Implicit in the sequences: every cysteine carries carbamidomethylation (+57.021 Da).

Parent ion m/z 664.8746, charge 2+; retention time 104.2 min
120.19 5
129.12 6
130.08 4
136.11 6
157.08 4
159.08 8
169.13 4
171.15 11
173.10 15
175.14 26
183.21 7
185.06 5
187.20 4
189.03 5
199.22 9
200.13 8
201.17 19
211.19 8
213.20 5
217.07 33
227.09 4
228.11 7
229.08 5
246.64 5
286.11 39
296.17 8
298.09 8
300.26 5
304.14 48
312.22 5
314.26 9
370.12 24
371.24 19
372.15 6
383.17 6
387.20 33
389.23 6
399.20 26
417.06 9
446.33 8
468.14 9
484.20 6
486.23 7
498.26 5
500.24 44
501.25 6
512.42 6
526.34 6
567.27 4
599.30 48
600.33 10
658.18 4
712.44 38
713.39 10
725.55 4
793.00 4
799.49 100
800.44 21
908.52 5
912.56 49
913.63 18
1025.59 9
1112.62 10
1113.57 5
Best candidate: TDSLLSLVLPDR (confidence 0.99)
Chemical formula: C58H101N15O20
Calculated monoisotopic mass: 1327.7347 Da
Precursor mass error: -0.1 ppm
Share of listed intensity explained: 69%
Bonds covered: 9 of 11
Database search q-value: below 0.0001
Taxon: Mycolicibacterium smegmatis
Order not shown by the fragments: T1-D2, P10-D11
Matched peaks:
799.49 → y7
912.56 → y8
304.14 → b3
599.30 → y5
500.24 → y4
286.11 → b3-H2O
712.44 → y6
217.07 → b2
387.20 → y3
399.20 → b4-H2O
175.14 → y1
370.12 → y3-NH3
800.44 → y7 13C
913.63 → y8 13C
1112.62 → y10
600.33 → y5 13C
713.39 → y6 13C
1025.59 → y9
417.06 → b4
389.23 → a4
501.25 → y4 13C
189.03 → a2
1113.57 → y10 13C
157.08 → y1-H2O

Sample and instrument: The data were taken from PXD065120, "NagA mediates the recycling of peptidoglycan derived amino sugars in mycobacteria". Sampled organism(s): Mycolicibacterium smegmatis. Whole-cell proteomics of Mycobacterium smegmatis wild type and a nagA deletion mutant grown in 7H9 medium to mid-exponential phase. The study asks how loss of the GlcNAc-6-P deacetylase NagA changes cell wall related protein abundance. Experimental condition: material: whole cells; medium: Middlebrook 7H9; time: mid-exponential phase (OD600 0.8); genotype: nagA deletion mutant. Digestion enzyme: trypsin. Spectra from Orbitrap Fusion. Fragment tolerance: 0.5 m/z.